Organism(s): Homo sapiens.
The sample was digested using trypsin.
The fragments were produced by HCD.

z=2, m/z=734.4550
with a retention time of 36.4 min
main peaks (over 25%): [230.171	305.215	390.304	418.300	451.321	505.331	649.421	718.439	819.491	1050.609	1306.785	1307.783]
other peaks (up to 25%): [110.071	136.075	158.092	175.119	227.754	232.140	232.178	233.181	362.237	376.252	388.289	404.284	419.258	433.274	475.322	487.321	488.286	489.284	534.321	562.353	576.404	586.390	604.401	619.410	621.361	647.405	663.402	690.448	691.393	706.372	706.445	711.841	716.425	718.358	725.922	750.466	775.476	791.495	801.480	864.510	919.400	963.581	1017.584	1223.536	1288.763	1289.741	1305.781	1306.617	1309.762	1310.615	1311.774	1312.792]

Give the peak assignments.
649.42 y3; 418.30 b1; 305.22 tag ion; 451.32 y1; 718.44 b4; 505.33 b2; 819.49 b5; 1050.61 y7; 390.30 a1; 864.51 y5; 750.47 y4; 604.40 b3; 791.50 a5; 576.40 a3; 586.39 b3-H2O; 801.48 b5-H2O; 487.32 b2-H2O; 963.58 y6; 1017.58 b7; 690.45 a4

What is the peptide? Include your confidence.
[+304.2071]-ISVNTPTK[+304.2071] - high, 99%